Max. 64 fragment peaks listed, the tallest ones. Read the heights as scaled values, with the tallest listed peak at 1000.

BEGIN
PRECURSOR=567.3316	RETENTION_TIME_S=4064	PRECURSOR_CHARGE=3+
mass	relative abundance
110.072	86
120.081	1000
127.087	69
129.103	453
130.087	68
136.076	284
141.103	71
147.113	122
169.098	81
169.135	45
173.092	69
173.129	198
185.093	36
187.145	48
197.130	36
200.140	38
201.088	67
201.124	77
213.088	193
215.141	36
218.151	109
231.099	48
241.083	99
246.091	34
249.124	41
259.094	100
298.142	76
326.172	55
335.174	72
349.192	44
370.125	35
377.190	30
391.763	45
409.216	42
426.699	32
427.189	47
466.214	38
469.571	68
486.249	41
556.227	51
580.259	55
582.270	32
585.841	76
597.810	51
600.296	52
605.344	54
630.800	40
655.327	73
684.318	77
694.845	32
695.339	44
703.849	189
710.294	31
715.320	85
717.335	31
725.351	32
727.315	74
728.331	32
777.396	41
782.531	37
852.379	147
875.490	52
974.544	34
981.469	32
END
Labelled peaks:
mz,ion
147.113,y1 +K
218.151,y2 +A
391.763,y7^2
605.344,b6
129.103,y1-H2O
130.087,y1-NH3
200.140,y2-H2O
201.124,y2-NH3
110.072,imm(H)
Hits:
- GTIHPVPDTPQILLAK (strong)
Molecular formula: C78H130N20O22; Calculated mass: 1698.9669 Da; Precursor mass error: +3.6 ppm; Protein match: Nebulin isoform X1 (NEB, A0ABM5F1Q5); Protein positions: 6109-6124; Taxon: Pogona vitticeps; Order not fixed by the main ion series: G1-V6, P7-T9, P10-L14

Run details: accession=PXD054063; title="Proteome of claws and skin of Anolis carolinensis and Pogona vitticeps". Organisms in this study: Anolis carolinensis and Pogona vitticeps. Tissue lysed in urea/thiourea/CHAPSO/DTT at 70 °C, homogenized, reduced, alkylated, SP3 bead cleanup, trypsin/LysC digestion, SPE; nano-LC Ultimate 3000 with Orbitrap Exploris 480 and FAIMS. Sample conditions: material: back skin. Proteolysis: trypsin. Spectra were recorded on Orbitrap Exploris 480 using HCD fragmentation.